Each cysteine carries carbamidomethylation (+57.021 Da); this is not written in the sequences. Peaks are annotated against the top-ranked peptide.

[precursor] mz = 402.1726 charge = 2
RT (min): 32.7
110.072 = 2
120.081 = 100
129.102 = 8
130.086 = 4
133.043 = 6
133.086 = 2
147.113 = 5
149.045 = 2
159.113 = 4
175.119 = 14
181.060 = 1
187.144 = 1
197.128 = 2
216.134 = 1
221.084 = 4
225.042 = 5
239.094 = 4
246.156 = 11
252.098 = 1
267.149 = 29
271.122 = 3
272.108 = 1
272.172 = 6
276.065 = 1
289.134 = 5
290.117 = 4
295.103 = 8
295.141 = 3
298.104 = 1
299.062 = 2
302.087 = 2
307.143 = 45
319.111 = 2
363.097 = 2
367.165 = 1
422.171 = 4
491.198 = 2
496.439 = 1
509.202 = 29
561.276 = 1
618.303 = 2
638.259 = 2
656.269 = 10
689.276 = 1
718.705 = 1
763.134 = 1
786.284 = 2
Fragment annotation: 147.113 is y1, 307.143 is y2, 422.171 is y3, 509.202 is y4, 656.269 is y5, 295.141 is b2, 129.102 is y1-H2O, 130.086 is y1-NH3, 289.134 is y2-H2O, 290.117 is y2-NH3, 638.259 is y5-H2O, 267.149 is a2, 276.065 is internal-DC, 363.097 is internal-SDC, 120.081 is imm F, 133.043 is imm C(cam)
Best candidate: FFSDCK
Chance of being right: 0.99
Alternatives: none
Explained intensity: 74%
Bond coverage: 5 of 5
Order not shown by the fragments: none

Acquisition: Species of origin: Homo sapiens. Proteolysis was carried out with trypsin. MS2 fragmentation method: HCD.